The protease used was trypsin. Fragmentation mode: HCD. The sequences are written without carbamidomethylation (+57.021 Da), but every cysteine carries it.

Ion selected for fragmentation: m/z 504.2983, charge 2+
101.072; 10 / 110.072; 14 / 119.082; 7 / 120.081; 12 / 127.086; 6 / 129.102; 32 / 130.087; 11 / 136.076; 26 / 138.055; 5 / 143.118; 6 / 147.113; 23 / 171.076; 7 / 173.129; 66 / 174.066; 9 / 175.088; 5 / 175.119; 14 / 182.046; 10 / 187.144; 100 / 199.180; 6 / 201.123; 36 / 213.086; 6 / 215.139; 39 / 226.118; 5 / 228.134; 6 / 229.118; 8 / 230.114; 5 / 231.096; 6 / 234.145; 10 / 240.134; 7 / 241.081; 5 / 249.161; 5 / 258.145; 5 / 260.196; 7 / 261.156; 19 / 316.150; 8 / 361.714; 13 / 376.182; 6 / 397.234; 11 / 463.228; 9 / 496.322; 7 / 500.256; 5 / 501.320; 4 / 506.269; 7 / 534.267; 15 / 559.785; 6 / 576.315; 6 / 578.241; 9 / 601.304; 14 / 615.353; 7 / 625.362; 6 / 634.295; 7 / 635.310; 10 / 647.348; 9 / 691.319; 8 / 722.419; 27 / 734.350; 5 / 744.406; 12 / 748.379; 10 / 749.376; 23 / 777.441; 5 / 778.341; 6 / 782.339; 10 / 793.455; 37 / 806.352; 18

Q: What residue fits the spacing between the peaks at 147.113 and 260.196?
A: The spacing comes out at 113.083. That corresponds to leucine or isoleucine (L/I), residue mass 113.084.

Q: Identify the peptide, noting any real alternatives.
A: TIAPEHVIK 99%

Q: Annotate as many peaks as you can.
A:
- 110.07: imm. H
- 129.10: y1-H2O
- 130.09: y1-NH3
- 147.11: y1
- 187.14: a2
- 215.14: b2
- 260.20: y2
- 361.71: y6++
- 397.23: y7++
- 463.23: internal PEHV
- 496.32: y4
- 576.32: internal PEHVI
- 625.36: y5
- 722.42: y6
- 793.46: y7